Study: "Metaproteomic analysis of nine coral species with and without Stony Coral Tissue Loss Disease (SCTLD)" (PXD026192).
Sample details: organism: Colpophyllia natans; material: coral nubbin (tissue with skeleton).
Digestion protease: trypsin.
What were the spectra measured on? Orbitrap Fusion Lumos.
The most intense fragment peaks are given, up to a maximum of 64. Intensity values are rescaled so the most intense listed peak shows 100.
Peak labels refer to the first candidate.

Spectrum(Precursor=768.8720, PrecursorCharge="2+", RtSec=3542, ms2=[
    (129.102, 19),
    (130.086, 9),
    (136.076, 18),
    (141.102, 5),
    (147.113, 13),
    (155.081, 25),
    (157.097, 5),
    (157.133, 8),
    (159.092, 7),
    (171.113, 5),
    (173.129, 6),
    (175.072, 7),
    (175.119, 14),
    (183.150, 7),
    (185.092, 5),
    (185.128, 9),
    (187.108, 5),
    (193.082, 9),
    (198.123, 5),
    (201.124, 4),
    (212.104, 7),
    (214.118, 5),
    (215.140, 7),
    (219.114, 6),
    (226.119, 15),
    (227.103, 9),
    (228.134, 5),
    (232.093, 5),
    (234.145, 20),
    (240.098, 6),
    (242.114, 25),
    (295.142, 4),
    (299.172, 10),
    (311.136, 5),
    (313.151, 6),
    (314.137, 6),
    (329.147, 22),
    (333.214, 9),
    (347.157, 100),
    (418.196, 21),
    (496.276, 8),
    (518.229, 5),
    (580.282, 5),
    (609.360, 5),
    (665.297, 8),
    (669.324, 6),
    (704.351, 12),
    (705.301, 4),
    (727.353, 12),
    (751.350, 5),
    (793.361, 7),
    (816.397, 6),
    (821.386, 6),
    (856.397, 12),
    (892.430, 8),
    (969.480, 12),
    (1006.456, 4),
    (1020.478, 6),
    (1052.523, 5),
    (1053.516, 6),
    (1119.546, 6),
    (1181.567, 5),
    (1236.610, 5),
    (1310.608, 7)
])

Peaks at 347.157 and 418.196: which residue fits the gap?
The two peaks differ by 71.039; this matches alanine (A), residue mass 71.037.

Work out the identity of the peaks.
a_2 at 157.133, y_2-18 at 175.072, b_2 at 185.128, y_2 at 193.082, APG internal at 226.119, GVA internal at 228.134, y_3-18 at 232.093, PGS internal at 242.114, b_3 at 299.172, APGS internal at 313.151, PES internal at 314.137, y_4-18 at 329.147, y_4 at 347.157, y_5 at 418.196, PESGF internal at 518.229, PESGFF internal at 665.297, b_7 at 669.324, b_8 at 816.397, b_10 at 1020.478, b_11 at 1119.546

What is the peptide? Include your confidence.
1. AINPESGFFGVAPGSS | 99%

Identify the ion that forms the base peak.
The peak at m/z 347.157 is y_4: the last 4 residues (PGSS), charge 1+.